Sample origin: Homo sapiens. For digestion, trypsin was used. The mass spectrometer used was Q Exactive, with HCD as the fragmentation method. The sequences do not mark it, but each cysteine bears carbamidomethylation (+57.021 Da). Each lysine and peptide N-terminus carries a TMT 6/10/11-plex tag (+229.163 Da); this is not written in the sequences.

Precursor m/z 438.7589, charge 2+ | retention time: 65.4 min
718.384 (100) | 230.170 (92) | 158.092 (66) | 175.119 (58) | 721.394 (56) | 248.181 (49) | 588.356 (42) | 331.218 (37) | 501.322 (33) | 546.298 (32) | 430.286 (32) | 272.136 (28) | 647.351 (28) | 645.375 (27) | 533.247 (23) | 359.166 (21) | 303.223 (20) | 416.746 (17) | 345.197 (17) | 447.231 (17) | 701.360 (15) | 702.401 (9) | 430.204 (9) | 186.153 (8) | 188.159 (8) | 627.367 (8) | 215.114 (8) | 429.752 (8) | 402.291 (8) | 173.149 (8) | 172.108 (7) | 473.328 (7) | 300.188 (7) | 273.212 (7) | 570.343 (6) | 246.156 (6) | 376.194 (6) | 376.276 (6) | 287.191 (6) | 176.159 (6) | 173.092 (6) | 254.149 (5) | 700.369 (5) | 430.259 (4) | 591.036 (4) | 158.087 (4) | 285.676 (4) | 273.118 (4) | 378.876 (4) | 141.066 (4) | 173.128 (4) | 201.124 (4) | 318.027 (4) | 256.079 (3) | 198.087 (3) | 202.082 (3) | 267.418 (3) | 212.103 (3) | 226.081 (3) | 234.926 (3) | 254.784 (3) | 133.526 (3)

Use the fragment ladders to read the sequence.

The precursor is at m/z 438.7589, its charge is 2+, and its neutral mass is 875.503 Da.

y ions read from the C-terminal end; the starting point is water plus a proton (19.018):
y1 175.119: +156.101 = R
y 376.194: +201.075 = a gap that may be N + S (this step gives no order)
y 447.231: +71.037 = A
y 546.298: +99.067 = V
What is left from the last y ion to MH+: 330.21 = T with the terminal +229.16

Beginning at a proton (1.007), read the b ions from the N-terminus:
b1 331.218: +330.211 = T with the terminal +229.16
b2 430.286: +99.068 = V
b3 501.322: +71.036 = A
b4 588.356: +87.034 = S
b5 645.375: +57.019 = G
b6 702.401: +57.026 = G
The whole peptide (MH+ - H2O) lies 156.10 above the last b ion, matching R

TVASGGR matches; calculated mass 875.503 Da.

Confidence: confident, 99%
Fragment matches: 158.092 -> y1-NH3, 175.119 -> y1, 202.082 -> internal-SGG, 215.114 -> y2-NH3, 230.170 -> whole tag, 272.136 -> y3-NH3, 273.118 -> internal-ASGG, 303.223 -> a1, 331.218 -> b1, 359.166 -> y4-NH3, 376.194 -> y4, 402.291 -> a2, 429.752 -> prec-H2O²⁺, 430.204 -> y5-NH3, 430.286 -> b2, 447.231 -> y5, 473.328 -> a3, 501.322 -> b3, 546.298 -> y6, 570.343 -> b4-H2O, 588.356 -> b4, 627.367 -> b5-H2O, 645.375 -> b5, 702.401 -> b6